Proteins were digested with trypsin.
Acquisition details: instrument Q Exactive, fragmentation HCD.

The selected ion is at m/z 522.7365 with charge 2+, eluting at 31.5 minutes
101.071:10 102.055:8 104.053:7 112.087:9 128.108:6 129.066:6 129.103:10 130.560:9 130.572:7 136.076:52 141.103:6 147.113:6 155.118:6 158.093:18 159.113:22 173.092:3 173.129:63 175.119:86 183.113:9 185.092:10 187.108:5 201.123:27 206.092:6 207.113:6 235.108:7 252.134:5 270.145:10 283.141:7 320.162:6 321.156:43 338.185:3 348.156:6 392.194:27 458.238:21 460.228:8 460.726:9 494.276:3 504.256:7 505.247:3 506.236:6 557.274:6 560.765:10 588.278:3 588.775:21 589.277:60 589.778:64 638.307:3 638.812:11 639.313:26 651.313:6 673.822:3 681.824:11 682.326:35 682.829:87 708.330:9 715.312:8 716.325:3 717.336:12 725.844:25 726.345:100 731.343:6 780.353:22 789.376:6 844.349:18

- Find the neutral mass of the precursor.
  It comes to 1043.458 Da, via (m/z − 1.00728) × 2.

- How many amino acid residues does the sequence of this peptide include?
  The peptide is 8 residues long.

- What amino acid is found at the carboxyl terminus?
  Arginine, written R.

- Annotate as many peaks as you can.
  102.06: imm. E; 104.05: imm. M; 112.09: imm. R-NH3; 136.08: imm. Y; 158.09: y1-NH3; 173.13: a2; 175.12: y1; 183.11: b2-H2O; 201.12: b2; 321.16: y2-NH3; 338.19: y2; 651.31: y5-CH4SO; 715.31: y5; 780.35: y6-CH4SO; 844.35: y6

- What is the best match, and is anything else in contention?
  TVETEM(+15.99)YR [probable]

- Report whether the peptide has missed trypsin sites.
  None present.

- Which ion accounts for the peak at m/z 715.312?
  The m/z 715.312 peak is y5, meaning the last 5 residues (TEMYR), charge 1+.